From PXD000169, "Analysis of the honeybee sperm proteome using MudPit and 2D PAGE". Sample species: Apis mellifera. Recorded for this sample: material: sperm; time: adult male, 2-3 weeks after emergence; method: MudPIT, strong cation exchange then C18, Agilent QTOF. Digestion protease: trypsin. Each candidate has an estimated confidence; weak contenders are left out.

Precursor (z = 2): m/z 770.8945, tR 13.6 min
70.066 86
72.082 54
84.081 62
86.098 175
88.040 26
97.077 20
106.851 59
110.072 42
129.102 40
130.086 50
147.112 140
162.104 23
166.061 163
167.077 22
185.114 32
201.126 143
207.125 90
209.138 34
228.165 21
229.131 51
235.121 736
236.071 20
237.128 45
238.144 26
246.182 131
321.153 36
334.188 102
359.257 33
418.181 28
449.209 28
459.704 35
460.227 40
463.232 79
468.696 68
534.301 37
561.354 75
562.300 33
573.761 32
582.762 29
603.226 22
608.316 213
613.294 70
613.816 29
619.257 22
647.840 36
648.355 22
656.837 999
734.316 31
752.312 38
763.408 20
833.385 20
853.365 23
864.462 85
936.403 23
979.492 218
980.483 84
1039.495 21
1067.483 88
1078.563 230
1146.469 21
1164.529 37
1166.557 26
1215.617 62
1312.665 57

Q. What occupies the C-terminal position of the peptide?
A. Lysine (K).

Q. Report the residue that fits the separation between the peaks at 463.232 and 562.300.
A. Between the peaks lies a gap of 99.068, matching valine (V), for which the residue mass is 99.068.

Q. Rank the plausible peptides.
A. DIPHVDTSDTTLVK, 0.99

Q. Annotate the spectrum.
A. 70.066 = Imm-P, 72.082 = Imm-V, 84.081 = Imm-K-NH3, 86.098 = Imm-L/I, 88.040 = a1, 110.072 = Imm-H, 129.102 = y1-H2O, 130.086 = y1-NH3, 147.112 = y1, 201.126 = a2, 207.125 = PH-CO internal, 235.121 = PH internal, 246.182 = y2, 334.188 = PHV internal, 359.257 = y3, 449.209 = PHVD internal, 463.232 = b4, 534.301 = a5, 561.354 = y5, 562.300 = b5, 582.762 = b11-H2O++, 608.316 = y11++, 647.840 = y12-H2O++, 656.837 = y12++, 763.408 = y7, 864.462 = y8, 979.492 = y9, 980.483 = y9 13C, 1078.563 = y10, 1164.529 = b11-H2O, 1215.617 = y11, 1312.665 = y12

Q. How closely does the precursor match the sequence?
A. The mass error is -2.3 ppm, as the calculated m/z is 770.8963.

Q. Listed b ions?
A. b4 and b5.

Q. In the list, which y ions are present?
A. y1, y2, y3, y5, y7, y8, y9, y10, y11 and y12.

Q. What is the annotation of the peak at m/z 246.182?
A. The m/z 246.182 peak is y2, meaning the last 2 residues (VK), charge 1+.